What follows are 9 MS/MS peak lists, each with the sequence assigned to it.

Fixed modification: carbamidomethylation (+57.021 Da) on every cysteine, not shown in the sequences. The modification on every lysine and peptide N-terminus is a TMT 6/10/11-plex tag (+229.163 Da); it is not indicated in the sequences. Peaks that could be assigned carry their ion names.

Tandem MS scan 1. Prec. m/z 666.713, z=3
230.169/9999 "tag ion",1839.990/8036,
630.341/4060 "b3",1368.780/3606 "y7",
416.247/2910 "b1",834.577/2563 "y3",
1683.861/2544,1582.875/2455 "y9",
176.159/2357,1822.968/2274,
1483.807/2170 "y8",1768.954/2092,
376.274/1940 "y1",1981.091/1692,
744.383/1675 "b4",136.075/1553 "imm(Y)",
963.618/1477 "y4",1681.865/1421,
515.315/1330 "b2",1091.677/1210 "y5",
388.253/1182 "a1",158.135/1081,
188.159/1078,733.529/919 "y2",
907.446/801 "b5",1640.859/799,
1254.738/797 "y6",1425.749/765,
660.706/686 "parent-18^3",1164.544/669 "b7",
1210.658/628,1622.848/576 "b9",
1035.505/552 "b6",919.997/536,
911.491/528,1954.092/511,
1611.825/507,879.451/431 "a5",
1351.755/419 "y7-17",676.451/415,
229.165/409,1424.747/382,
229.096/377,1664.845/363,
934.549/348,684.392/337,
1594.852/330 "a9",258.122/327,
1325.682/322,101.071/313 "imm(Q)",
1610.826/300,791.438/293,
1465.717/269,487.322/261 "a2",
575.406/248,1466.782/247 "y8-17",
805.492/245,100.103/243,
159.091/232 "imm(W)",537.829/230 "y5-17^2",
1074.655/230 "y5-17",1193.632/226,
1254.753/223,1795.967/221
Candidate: WVDNYQETKK
ID confidence: 0.99
Competing matches: n/a
Cleavages seen: 9 of 9
Species: Nematostella vectensis
Order not fixed by the main ion series: none

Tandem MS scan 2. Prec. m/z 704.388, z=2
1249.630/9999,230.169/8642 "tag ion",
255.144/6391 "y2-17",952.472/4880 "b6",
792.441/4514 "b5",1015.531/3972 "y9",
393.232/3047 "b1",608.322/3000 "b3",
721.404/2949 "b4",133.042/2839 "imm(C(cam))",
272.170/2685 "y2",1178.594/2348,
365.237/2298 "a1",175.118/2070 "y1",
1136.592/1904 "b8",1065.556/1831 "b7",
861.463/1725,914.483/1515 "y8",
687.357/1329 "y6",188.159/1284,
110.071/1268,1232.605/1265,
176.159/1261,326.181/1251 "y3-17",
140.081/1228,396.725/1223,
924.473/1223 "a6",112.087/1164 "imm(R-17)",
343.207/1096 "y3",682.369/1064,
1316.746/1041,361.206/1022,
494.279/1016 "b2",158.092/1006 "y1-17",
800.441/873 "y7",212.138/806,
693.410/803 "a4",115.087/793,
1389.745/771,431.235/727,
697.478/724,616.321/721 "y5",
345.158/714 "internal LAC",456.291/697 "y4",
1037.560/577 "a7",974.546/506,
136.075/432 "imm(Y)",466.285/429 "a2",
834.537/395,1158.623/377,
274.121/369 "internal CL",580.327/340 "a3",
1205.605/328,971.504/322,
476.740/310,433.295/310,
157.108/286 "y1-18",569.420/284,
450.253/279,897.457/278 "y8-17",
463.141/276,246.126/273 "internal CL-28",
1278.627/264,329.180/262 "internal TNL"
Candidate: YTNLACLAPR
ID confidence: 0.90
Competing matches: n/a
Cleavages seen: 9 of 9
Species: Nematostella vectensis
Order not fixed by the main ion series: none

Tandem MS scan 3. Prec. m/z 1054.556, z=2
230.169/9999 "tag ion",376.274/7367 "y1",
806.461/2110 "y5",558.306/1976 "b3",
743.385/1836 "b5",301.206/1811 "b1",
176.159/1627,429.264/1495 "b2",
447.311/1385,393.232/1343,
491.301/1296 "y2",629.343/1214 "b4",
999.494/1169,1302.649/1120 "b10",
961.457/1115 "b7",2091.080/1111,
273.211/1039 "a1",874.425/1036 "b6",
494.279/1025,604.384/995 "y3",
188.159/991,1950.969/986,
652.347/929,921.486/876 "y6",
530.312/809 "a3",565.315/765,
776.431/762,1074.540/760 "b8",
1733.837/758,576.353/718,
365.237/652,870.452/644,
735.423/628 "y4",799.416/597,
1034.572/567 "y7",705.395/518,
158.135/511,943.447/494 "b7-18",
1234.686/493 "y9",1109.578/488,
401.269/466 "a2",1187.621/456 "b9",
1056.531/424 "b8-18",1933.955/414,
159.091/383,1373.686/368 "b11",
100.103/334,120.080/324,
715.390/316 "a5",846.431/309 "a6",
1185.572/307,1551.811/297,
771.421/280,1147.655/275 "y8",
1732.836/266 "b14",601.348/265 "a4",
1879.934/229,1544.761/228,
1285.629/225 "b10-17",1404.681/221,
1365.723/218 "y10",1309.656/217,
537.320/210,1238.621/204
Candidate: AQEANMSLLDAMLDK
ID confidence: 0.99
Competing matches: n/a
Cleavages seen: 14 of 14
Order not fixed by the main ion series: none

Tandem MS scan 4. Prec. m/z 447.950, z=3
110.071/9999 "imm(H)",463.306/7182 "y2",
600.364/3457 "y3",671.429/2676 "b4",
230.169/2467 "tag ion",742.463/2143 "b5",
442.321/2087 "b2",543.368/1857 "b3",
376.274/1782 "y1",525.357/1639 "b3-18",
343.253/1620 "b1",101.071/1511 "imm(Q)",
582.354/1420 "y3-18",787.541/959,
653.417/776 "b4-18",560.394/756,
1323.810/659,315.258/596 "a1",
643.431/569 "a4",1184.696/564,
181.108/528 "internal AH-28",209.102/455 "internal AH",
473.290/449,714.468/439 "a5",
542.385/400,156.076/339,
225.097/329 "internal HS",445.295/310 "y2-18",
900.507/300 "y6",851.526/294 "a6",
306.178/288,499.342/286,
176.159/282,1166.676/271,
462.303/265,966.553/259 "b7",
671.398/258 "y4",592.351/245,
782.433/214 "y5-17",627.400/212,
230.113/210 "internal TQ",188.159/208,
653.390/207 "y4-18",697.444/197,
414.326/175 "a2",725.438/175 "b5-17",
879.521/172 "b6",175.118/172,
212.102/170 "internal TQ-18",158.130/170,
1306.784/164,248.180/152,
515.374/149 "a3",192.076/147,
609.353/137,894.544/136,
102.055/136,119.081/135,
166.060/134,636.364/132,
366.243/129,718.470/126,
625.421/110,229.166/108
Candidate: IVTQAHSK
ID confidence: 0.99
Competing matches: n/a
Cleavages seen: 7 of 7
Species: Nematostella vectensis
Order not fixed by the main ion series: none

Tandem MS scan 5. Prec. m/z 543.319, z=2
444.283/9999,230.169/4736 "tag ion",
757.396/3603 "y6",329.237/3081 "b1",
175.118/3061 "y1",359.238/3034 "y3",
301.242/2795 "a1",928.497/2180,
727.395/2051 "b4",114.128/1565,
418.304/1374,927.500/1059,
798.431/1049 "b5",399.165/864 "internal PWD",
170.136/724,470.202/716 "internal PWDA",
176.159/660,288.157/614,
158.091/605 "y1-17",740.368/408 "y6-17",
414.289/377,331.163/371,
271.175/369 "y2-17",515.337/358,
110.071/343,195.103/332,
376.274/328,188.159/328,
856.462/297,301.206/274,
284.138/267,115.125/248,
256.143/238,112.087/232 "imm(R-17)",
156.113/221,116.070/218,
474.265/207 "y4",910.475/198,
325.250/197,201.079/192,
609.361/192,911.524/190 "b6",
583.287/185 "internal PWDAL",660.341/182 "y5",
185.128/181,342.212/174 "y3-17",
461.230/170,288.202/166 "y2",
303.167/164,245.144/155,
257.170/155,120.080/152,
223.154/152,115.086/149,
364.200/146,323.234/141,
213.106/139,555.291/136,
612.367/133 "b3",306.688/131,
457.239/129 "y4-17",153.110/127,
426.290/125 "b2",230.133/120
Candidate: VPWDALR
ID confidence: 0.99
Competing matches: n/a
Cleavages seen: 6 of 6
Species: Nematostella vectensis
Order not fixed by the main ion series: none

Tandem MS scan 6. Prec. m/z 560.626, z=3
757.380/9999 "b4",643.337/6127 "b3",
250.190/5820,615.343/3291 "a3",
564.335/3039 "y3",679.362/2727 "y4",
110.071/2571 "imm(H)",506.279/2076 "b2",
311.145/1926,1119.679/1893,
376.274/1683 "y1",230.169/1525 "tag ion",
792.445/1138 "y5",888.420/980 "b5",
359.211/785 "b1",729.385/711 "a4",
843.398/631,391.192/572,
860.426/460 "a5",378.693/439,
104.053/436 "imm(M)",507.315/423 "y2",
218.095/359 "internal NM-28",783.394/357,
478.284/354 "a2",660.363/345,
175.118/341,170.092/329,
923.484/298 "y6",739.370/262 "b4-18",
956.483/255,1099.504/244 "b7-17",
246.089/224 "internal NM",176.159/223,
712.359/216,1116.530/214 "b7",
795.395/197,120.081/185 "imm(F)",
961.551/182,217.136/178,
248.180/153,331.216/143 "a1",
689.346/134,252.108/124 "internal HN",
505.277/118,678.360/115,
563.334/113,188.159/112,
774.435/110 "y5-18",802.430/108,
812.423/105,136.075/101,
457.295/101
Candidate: EFHNMLDGMK
ID confidence: 0.99
Competing matches: n/a
Cleavages seen: 9 of 9
Species: Nematostella vectensis
Order not fixed by the main ion series: none

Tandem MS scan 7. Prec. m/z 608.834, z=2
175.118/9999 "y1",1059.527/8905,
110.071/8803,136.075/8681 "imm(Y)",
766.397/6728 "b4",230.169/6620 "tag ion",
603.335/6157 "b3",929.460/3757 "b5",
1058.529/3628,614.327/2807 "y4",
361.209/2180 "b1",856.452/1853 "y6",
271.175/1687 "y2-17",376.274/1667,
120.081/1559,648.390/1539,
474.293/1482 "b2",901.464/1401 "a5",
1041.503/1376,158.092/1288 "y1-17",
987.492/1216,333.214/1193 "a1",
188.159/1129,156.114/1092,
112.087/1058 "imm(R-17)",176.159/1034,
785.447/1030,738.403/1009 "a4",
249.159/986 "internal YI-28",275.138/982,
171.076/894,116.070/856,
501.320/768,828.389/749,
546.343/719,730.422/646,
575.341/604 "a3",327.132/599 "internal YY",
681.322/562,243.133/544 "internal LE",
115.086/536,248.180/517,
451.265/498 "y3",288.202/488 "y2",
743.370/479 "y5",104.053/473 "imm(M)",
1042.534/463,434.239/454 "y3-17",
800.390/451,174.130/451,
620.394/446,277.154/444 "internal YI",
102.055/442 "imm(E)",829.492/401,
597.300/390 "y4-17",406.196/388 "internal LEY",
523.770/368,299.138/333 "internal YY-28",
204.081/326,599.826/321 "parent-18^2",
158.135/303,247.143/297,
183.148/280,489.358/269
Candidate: MLEYYIR
ID confidence: 0.99
Competing matches: n/a
Cleavages seen: 6 of 6
Order not fixed by the main ion series: none

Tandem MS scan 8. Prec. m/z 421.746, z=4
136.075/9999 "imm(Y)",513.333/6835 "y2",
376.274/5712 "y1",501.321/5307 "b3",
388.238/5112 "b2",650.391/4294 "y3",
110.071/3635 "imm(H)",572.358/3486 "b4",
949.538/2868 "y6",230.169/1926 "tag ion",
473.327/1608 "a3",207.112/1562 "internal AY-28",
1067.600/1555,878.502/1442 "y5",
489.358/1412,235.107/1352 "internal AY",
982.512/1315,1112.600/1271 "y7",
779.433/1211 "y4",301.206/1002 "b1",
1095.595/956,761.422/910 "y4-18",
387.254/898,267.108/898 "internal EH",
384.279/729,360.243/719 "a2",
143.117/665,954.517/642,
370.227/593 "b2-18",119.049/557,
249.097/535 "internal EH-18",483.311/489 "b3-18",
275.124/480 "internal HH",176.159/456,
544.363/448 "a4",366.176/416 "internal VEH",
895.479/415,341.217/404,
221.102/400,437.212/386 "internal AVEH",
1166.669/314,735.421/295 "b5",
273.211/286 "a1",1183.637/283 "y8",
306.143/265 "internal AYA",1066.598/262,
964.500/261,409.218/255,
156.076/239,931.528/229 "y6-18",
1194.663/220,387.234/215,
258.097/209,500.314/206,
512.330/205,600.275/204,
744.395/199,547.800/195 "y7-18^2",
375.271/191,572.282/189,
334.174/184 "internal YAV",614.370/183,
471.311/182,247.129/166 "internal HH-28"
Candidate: ASLAYAVEHHK
ID confidence: 0.99
Competing matches: n/a
Cleavages seen: 10 of 10
Species: Nematostella vectensis
Order not fixed by the main ion series: none

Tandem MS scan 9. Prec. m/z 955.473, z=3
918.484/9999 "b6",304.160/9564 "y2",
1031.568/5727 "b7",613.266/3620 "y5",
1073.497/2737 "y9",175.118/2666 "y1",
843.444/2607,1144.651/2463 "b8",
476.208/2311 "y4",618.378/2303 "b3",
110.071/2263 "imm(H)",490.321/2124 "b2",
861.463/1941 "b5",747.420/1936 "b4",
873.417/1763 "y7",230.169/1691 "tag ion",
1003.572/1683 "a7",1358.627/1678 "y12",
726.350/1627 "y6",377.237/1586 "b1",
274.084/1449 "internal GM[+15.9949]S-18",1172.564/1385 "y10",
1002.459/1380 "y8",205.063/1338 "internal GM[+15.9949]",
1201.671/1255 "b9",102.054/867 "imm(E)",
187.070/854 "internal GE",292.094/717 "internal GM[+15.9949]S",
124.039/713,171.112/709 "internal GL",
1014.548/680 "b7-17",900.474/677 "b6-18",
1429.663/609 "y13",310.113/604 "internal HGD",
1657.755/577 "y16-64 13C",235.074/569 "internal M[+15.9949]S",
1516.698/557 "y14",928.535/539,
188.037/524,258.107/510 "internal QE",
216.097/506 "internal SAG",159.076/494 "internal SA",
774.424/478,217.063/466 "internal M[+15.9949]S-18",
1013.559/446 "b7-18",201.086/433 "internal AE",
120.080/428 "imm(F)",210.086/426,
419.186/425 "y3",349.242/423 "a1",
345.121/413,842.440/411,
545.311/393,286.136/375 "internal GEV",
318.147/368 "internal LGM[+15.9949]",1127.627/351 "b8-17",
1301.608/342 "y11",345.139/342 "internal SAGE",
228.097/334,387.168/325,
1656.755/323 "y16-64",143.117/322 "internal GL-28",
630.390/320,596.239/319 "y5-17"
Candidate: FLQENGLLGM[+15.9949]SAGEVAEFLHGDER
ID confidence: 0.99
Competing matches: n/a
Cleavages seen: 23 of 23
Species: Nematostella vectensis
Order not fixed by the main ion series: none

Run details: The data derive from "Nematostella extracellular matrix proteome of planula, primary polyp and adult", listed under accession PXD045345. The sample analysed here came from Nematostella vectensis. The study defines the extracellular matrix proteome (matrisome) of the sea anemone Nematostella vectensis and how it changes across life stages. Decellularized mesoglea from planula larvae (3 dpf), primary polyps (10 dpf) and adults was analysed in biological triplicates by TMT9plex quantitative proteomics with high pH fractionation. Proteolysis was carried out with trypsin. Acquisition instrument: Q Exactive.